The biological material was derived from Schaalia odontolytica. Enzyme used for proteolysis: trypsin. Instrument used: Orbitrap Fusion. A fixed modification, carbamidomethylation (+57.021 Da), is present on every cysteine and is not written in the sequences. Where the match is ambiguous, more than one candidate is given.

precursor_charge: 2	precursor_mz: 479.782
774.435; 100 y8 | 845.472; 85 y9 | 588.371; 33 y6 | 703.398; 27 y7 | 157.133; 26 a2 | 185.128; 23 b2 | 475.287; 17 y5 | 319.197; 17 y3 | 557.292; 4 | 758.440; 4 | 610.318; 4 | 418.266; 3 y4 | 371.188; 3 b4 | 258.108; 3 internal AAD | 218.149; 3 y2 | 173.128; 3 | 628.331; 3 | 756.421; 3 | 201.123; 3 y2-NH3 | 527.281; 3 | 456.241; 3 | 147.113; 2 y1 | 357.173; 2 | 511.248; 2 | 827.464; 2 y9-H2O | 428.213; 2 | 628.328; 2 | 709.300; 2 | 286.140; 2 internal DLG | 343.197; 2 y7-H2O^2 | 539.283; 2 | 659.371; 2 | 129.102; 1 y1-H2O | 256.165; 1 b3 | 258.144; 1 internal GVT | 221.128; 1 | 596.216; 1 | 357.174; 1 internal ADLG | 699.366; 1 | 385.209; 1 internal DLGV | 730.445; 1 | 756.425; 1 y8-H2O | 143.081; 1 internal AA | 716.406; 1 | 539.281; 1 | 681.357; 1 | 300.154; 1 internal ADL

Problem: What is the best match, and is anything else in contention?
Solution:
1) IAADLGVTAK, secure, 99%

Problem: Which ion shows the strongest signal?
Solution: It is y8 at m/z 774.435: the last 8 residues (ADLGVTAK), charge 1+.

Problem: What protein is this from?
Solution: Amino acid ABC transporter substrate-binding protein (APY09_03255, A0A0V8RZA4), residues 91 to 100; it is shared, with other genes numbering 3.

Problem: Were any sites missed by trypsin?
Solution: No site was missed.

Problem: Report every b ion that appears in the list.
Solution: b2, b3 and b4.